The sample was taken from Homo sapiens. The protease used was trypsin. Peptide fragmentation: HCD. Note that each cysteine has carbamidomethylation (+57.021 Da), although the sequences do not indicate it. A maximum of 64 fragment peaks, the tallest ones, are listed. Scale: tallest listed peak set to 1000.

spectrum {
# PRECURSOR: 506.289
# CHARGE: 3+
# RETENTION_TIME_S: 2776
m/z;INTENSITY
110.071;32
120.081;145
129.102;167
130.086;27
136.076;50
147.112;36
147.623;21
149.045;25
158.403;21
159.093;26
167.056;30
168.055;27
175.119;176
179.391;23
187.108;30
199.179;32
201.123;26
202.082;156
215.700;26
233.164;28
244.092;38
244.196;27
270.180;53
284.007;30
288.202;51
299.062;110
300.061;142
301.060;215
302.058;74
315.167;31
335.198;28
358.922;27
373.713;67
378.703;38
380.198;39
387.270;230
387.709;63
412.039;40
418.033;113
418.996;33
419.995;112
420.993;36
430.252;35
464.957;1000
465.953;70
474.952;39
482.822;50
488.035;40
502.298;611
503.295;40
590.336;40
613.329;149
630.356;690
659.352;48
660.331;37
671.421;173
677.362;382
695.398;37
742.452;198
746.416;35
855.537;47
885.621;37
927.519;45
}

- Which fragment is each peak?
  175.119 = y1 +R | 288.202 = y2 +L | 387.270 = y3 +V | 502.298 = y4 +D | 630.356 = y5 +Q | 927.519 = y8 +SPL | 202.082 = b2 +SN | 315.167 = b3 +L | 590.336 = b5 +KF | 677.362 = b6 +S | 387.709 = b7²⁺ +P | 613.329 = y5-NH3 | 659.352 = b6-H2O | 660.331 = b6-NH3 | 378.703 = b7-H2O²⁺ | 244.092 = int QD | 503.295 = int NLKF | 120.081 = immonium F

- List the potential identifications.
  1. SNLKFSPLQDVLR - 99%

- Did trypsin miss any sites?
  Missed cleavage count: 1; located after K4.

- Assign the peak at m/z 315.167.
  The signal at m/z 315.167 corresponds to b3, namely the first 3 residues (SNL), charge 1+.